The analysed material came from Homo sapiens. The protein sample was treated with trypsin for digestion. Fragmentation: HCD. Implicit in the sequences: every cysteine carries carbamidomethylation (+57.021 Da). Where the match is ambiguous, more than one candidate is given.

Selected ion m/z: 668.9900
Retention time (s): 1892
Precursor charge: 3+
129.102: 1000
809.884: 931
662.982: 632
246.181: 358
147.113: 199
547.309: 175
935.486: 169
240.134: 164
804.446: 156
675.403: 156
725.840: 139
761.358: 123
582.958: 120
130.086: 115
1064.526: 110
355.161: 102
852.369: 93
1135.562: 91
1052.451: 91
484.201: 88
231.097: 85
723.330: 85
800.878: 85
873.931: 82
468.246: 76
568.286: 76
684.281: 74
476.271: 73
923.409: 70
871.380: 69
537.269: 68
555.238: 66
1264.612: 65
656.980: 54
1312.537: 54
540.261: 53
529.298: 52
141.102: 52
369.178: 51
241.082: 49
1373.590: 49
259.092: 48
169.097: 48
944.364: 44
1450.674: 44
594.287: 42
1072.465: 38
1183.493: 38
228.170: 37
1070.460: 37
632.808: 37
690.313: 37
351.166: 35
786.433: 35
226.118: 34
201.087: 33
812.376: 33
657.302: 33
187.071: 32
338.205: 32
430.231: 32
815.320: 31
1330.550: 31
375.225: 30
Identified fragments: 147.113: y1 +K, 246.181: y2 +V, 375.225: y3 +E, 476.271: y4 +T, 547.309: y5 +A, 675.403: y6 +K, 338.205: y6²⁺, 804.446: y7 +E, 935.486: y8 +M, 468.246: y8²⁺, 1064.526: y9 +E, 1135.562: y10 +A, 568.286: y10²⁺, 1264.612: y11 +E, 632.808: y11²⁺, 1450.674: y13 +GE, 725.840: y13²⁺, 761.358: y14²⁺ +A, 809.884: y15²⁺ +P, 540.261: y15³⁺, 873.931: y16²⁺ +K, 582.958: y16³⁺, 259.092: b2 +EE, 1070.460: b10, 1330.550: b12 +ME, 129.102: y1-H2O, 130.086: y1-NH3, 228.170: y2-H2O, 529.298: y5-H2O, 786.433: y7-H2O, 800.878: y15-H2O²⁺, 241.082: b2-H2O, 369.178: b3-H2O, 537.269: b5-H2O, 594.287: b6-H2O, 723.330: b7-H2O, 852.369: b8-H2O, 923.409: b9-H2O, 1052.451: b10-H2O, 1183.493: b11-H2O, 1312.537: b12-H2O, 871.380: b16-H2O²⁺, 231.097: a2, 662.982: prec-H2O³⁺, 141.102: int PA-CO, 169.097: int PA, 187.071: int GE, 201.087: int EA, 226.118: int PAG, 355.161: int PAGE, 430.231: int EKAT, 484.201: int PAGEE, 555.238: int PAGEEA
What it could be:
- EEKPAGEEAEMEKATEVK (confidence 0.90)
Modified residues: none | Source protein: CapZ-interacting protein (RCSD1, Q6JBY9) | Protein positions: 301-318 | Protein's organism: Homo sapiens | Neutral mass: 2003.948 Da